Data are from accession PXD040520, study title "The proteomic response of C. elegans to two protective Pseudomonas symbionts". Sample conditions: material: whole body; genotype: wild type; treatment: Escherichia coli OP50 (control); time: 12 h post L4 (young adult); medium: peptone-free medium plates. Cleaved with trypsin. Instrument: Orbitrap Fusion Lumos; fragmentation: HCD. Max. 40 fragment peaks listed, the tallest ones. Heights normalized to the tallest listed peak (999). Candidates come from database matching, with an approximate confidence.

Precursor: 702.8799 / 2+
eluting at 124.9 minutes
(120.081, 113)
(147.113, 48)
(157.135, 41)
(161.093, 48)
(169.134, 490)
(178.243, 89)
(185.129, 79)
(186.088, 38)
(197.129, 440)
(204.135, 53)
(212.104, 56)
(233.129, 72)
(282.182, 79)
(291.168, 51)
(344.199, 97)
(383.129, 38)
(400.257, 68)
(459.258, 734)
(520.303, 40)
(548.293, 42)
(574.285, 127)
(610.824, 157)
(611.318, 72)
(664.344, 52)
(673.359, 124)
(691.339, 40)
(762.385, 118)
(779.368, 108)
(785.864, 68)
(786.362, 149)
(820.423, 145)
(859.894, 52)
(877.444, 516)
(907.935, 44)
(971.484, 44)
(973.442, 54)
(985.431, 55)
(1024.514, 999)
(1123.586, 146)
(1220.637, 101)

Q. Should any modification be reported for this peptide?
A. No, none.

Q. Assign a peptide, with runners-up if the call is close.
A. IAPVFGFVDPAGSK
Match confidence: 99%

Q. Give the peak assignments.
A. {"147.113": "y1", "291.168": "y3", "459.258": "y5", "574.285": "y6", "673.359": "y7", "820.423": "y8", "877.444": "y9", "1024.514": "y10", "1123.586": "y11", "1220.637": "y12", "610.824": "y12^2", "185.129": "b2", "282.182": "b3", "157.135": "a2", "169.134": "internal PV-28", "197.129": "internal PV", "344.199": "internal PVF", "548.293": "internal PVFGF", "120.081": "imm(F)"}

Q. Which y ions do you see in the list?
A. y1, y3, y5, y6, y7, y8, y9, y10, y11 and y12.

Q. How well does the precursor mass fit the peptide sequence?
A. m/z (calc) = 702.8797; error = +0.2 ppm.

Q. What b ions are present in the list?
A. b2 and b3.

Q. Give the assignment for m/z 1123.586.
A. m/z 1123.586 is assigned as y11, that is, the last 11 residues (VFGFVDPAGSK), charge 1+.